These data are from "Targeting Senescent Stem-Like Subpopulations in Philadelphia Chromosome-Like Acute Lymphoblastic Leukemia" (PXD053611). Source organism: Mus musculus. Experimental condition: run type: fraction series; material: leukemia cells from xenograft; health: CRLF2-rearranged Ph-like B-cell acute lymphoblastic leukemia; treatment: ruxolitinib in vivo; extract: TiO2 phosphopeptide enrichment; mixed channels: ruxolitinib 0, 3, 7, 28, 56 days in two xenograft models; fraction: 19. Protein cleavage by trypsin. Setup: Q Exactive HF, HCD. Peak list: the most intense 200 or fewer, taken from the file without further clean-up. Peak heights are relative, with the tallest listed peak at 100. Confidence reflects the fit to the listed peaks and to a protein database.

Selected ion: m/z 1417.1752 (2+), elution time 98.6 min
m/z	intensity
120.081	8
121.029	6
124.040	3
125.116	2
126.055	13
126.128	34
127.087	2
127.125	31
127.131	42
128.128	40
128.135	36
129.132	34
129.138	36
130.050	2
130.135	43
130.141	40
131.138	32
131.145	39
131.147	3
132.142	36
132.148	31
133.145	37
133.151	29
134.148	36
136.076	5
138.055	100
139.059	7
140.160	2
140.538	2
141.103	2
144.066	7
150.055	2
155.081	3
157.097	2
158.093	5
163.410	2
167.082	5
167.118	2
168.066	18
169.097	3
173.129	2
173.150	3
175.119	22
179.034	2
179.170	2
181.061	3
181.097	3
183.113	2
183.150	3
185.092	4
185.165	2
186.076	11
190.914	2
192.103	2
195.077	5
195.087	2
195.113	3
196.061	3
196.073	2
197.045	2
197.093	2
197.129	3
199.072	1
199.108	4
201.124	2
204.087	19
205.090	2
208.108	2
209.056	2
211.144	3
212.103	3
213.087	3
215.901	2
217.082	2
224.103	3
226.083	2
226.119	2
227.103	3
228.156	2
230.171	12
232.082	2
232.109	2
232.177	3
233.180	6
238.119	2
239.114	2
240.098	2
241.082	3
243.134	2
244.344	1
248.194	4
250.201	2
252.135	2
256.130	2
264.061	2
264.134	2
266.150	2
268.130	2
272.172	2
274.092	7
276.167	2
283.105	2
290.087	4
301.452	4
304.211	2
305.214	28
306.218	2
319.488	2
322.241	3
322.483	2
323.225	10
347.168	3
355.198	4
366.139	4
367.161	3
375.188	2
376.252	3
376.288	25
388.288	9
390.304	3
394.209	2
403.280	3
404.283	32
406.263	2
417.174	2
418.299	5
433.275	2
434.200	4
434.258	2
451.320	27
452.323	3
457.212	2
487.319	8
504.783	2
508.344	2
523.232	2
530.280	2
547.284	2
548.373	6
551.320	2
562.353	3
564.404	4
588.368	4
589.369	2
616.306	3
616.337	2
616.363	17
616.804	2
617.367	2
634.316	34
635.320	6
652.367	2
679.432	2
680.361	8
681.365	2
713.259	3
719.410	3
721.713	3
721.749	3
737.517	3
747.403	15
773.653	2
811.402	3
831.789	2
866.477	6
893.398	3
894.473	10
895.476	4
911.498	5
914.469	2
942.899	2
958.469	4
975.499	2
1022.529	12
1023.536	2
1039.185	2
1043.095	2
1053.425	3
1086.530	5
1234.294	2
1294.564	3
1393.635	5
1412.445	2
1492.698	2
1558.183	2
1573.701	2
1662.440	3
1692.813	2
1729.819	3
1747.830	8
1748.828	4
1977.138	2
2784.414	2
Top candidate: [+304.2071]-VM[+15.9949]EMFQPSAVVLQC[+57.0215]GSDSLSGDR
Estimated probability: 0.95
Next best: [+304.2071]-VMEM[+15.9949]FQPSAVVLQC[+57.0215]GSDSLSGDR (prob. 0.05)
Formula: C112[13C]7H194N30[15N]2O41S3 | Share of listed intensity explained: 61% | Cleavages seen: 16 of 22 | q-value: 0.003 | Protein match: Histone deacetylase 1 (Hdac1, O09106) | Protein positions: 248-270 | Species: Mus musculus | Measured neutral mass: 2832.336 Da
Annotation under the best match:
| m/z | ion |
|---|---|
| 175.119 | y(1) +R |
| 347.168 | y(3) +GD |
| 434.200 | y(4) +S |
| 547.284 | y(5) +L |
| 634.316 | y(6) +S |
| 893.398 | y(9) +GSD |
| 1053.425 | y(10) +C[+57.0215] |
| 1294.564 | y(12) +LQ |
| 1393.635 | y(13) +V |
| 1492.698 | y(14) +V |
| 1747.830 | y(17) +PSA |
| 404.283 | b(1) +[+304.2071]-V |
| 551.320 | b(2) +M[+15.9949] |
| 680.361 | b(3) +E |
| 811.402 | b(4) +M |
| 958.469 | b(5) +F |
| 1086.530 | b(6) +Q |
| 158.093 | y(1)-NH3 |
| 417.174 | y(4)-NH3 |
| 616.306 | y(6)-H2O |
| 1729.819 | y(17)-H2O |
| 487.319 | b(2)-CH4SO |
| 616.363 | b(3)-CH4SO |
| 747.403 | b(4)-CH4SO |
| 894.473 | b(5)-CH4SO |
| 1022.529 | b(6)-CH4SO |
| 376.288 | a(1) |
| 652.367 | a(3) |
| 238.119 | internal PSA-H2O |
| 256.130 | internal PSA |
| 355.198 | internal PSAV |
| 120.081 | immonium F |
| 305.214 | cleaved tag |
| 126.128 | reporter ion |
| 127.125 | reporter ion |
| 127.131 | reporter ion |
| 128.128 | reporter ion |
| 128.135 | reporter ion |
| 129.132 | reporter ion |
| 129.138 | reporter ion |
| 130.135 | reporter ion |
| 130.141 | reporter ion |
| 131.138 | reporter ion |
| 131.145 | reporter ion |
| 131.147 | reporter ion |
| 132.142 | reporter ion |
| 132.148 | reporter ion |
| 133.145 | reporter ion |
| 133.151 | reporter ion |
| 134.148 | reporter ion |
| 306.218 | cleaved tag isotope |
| 617.367 | b(3)-CH4SO isotope |
| 635.320 | y(6) isotope |
| 681.365 | b(3) isotope |
| 895.476 | b(5)-CH4SO isotope |
| 1023.536 | b(6)-CH4SO isotope |
| 1748.828 | y(17) isotope |